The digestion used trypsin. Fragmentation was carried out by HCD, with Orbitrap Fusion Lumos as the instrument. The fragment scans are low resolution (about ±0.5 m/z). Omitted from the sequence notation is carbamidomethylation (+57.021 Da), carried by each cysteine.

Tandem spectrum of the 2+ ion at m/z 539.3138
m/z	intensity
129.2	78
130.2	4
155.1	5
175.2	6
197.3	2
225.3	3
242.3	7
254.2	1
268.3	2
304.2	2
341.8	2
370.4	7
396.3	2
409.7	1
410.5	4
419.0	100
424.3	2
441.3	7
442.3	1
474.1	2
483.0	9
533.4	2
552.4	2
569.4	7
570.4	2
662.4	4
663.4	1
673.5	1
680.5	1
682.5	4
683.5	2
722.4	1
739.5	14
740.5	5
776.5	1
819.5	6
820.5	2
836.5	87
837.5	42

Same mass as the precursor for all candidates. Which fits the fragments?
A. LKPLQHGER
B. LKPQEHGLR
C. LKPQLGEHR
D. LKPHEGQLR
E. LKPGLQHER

E, LKPGLQHER.

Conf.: almost certain
Marked peaks: {"419.0": "y7(2+)", "836.5": "y7", "837.5": "y7 13C", "739.5": "y6", "483.0": "y8(2+)", "569.4": "y4", "370.4": "y6(2+)", "441.3": "y3", "242.3": "b2", "819.5": "y7-17", "175.2": "y1", "740.5": "y6 13C", "682.5": "y5", "225.3": "b2-17", "304.2": "y2", "396.3": "b4", "341.8": "y5(2+)", "820.5": "y7-17 13C", "683.5": "y5 13C", "570.4": "y4 13C", "442.3": "y3 13C"}